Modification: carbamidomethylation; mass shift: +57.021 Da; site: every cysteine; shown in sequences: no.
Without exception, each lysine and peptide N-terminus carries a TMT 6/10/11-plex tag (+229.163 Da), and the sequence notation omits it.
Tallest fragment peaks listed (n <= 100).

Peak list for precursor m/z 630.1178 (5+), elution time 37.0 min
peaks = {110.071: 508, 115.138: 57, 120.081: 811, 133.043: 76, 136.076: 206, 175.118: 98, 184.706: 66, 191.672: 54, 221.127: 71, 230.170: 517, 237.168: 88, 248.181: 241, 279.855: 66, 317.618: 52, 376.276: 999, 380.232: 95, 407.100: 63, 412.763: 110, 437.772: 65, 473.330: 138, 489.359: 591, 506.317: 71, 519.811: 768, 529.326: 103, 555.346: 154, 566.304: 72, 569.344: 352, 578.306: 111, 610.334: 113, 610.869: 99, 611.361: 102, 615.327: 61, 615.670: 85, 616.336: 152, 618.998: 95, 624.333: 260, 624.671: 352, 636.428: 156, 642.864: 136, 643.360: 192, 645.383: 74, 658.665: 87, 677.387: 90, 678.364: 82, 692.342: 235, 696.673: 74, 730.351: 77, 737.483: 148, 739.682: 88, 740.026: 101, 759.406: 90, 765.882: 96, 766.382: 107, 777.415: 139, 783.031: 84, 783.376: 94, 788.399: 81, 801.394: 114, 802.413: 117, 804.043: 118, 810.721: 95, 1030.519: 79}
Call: LVRPEVDVM[+15.9949]CTAFHDNEETFLK, carrying a sodium ion in place of a proton (+21.982 Da) at an undetermined site - 90%
Protein match: Albumin (ALB, P02768) | Location: 139-160 | Species: Homo sapiens | Measured neutral mass: 3145.553 Da
Peak labels: 376.28: y1; 489.36: y2; 636.43: y3; 737.48: y4; 566.30: y7++; 692.34: y9++; 765.88: y10++; 801.39: y11++; 412.76: b5++; 519.81: b7++; 569.34: b8++; 642.86: b9++; 804.04: b18+++; 110.07: H immonium; 120.08: F immonium; 133.04: C(cam) immonium; 230.17: cleaved tag; 643.36: b9++ M+1; 766.38: y10++ M+1

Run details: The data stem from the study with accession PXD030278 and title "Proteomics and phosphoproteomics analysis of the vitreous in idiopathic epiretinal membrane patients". The specimen is from Homo sapiens. Sample details: material: vitreous humor. Proteins were proteolysed with trypsin. Note that the data were acquired on Orbitrap Exploris 480 with HCD fragmentation.